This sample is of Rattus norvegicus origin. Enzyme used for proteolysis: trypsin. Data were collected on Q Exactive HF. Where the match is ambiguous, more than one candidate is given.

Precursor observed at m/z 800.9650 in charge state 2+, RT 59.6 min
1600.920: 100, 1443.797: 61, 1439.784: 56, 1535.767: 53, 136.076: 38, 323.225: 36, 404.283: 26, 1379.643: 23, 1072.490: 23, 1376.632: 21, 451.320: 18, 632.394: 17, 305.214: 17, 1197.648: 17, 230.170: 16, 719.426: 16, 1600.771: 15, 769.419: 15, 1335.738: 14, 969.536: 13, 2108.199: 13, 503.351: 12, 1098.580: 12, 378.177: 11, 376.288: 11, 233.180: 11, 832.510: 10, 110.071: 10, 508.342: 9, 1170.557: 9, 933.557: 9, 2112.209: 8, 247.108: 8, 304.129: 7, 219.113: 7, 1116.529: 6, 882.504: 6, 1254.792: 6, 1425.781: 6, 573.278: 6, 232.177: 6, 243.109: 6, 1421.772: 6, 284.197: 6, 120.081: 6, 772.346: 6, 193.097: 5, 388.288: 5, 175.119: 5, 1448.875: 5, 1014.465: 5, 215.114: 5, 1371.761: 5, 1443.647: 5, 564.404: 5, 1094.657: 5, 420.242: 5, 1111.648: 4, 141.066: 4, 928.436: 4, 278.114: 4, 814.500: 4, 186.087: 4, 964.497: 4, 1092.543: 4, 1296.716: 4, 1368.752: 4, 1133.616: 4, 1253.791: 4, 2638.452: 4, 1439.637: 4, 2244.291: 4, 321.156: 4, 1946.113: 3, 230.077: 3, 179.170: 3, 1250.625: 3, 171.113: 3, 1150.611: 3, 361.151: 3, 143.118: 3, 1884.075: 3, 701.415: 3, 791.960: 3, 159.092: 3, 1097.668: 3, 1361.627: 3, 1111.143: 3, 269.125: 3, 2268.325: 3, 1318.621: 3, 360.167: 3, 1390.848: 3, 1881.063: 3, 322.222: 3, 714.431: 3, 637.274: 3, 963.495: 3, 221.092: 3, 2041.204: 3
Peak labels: 451.320: y1 +K(+304.21); 508.342: y2 +G; 769.419: y4 +TC(+57.02); 882.504: y5 +L; 969.536: y6 +S; 1098.580: y7 +E; 1197.648: y8 +V; 404.283: b1 +(+304.21)-V; 503.351: b2 +V; 632.394: b3 +E; 719.426: b4 +S; 832.510: b5 +L; 933.557: b6 +T; 1150.611: b8 +C(+57.02)G; 701.415: b4-H2O; 814.500: b5-H2O; 376.288: a1; 791.960: p-H2O²⁺; 1600.920: p; 305.214: cleaved tag
Best candidate: (+304.21)-VVESLTC(+57.02)GK(+304.21), almost certain
Calculated mass: 1599.9151 Da; Intensity explained: 32%; Bonds covered: 8 of 8; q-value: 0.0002; Protein match: Tudor domain-containing protein 7 (Tdrd7, Q9R1R4); Protein positions: 609-617; Taxon: Rattus norvegicus; Precursor neutral mass: 1599.915 Da